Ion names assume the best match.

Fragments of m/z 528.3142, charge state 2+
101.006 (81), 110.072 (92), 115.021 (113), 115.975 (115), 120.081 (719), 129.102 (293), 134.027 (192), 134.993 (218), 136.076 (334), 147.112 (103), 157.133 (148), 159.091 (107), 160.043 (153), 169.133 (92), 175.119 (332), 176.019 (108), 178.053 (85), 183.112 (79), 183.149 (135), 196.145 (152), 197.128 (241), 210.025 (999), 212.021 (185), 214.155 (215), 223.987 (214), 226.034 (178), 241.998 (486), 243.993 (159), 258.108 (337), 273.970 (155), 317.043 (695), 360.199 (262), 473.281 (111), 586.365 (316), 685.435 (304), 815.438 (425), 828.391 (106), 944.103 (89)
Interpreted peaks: 175.119: y1 | 258.108: b3 | 360.199: y4 | 473.281: y5 | 586.365: y6 | 685.435: y7
Leading candidate: ADAIVILGAGR
Estimated probability: 0.99
PTMs: none
Formula: C46H82N14O14
Precursor mass error: +0.3 ppm
Bonds covered: 6 of 10
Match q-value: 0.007
Measured neutral mass: 1054.614 Da

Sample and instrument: Enzymatic digestion was performed using trypsin. These spectra were measured on Orbitrap Fusion. Peaks come from MaxQuant's processed lists, in which most multiply charged fragments are given as 1+.